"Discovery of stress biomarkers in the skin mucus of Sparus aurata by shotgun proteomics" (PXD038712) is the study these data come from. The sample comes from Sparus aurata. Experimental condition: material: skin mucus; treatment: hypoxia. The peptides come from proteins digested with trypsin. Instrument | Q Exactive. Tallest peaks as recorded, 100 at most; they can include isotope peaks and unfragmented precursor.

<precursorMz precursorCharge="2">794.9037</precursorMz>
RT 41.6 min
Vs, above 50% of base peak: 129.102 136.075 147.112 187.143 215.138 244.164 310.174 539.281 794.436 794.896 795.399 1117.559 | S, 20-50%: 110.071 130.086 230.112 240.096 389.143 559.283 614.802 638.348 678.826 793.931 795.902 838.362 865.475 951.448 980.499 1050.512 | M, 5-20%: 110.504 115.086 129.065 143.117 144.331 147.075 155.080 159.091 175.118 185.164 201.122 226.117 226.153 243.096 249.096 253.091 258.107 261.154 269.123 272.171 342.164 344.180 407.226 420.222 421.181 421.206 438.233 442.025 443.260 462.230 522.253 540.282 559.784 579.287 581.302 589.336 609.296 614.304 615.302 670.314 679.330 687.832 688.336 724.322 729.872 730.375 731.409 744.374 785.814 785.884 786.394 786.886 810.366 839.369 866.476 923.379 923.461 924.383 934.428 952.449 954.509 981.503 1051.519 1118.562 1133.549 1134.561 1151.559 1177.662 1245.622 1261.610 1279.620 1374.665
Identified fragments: 110.07 -> imm(H), 129.10 -> y1-H2O+, 130.09 -> y1-NH3+, 136.08 -> imm(Y), 147.11 -> y1+, 187.14 -> a2+, 201.12 -> internal-VT, 215.14 -> b2+, 230.11 -> internal-TQ, 240.10 -> internal-EQ-H2O, 253.09 -> internal-HD, 258.11 -> internal-EQ, 310.17 -> y2+, 344.18 -> b3+, 420.22 -> y3-H2O+, 421.21 -> y3-NH3+, 438.23 -> y3+, 522.25 -> y4-NH3+, 539.28 -> y4+, 540.28 -> y4+ M+1, 559.28 -> y9++, 559.78 -> y9++ M+1, 581.30 -> a5+, 609.30 -> b5+, 614.30 -> y10-H2O++, 614.80 -> y10-NH3++, 615.30 -> y10-NH3++ M+1, 638.35 -> y5+, 678.83 -> y11-H2O++, 679.33 -> y11-H2O++ M+1, 687.83 -> y11++, 688.34 -> y11++ M+1, 724.32 -> b6+, 744.37 -> y12++, 794.90 -> prec++, 795.40 -> prec++ M+1, 795.90 -> prec++ M+2, 810.37 -> a7+, 838.36 -> b7+, 839.37 -> b7+ M+1, 865.48 -> y7+, 866.48 -> y7+ M+1, 934.43 -> b8-NH3+, 951.45 -> b8+, 952.45 -> b8+ M+1, 980.50 -> y8+, 981.50 -> y8+ M+1, 1050.51 -> b9+, 1051.52 -> b9+ M+1, 1117.56 -> y9+, 1118.56 -> y9+ M+1, 1133.55 -> b10-H2O+, 1134.56 -> b10-H2O+ M+1, 1151.56 -> b10+, 1245.62 -> y10+, 1261.61 -> b11-H2O+, 1279.62 -> b11+, 1374.67 -> y11+
Rank 1: TLEQHDNIVTQYK
Conf.: 99%
Mods: none
Molecular formula: C69H109N19O24
Error: +2.2 ppm
Intensity explained: 71%
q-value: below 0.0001
Protein: General vesicular transport factor p115 (USO1, A0A671WUZ8)
Stretches of unproven order: none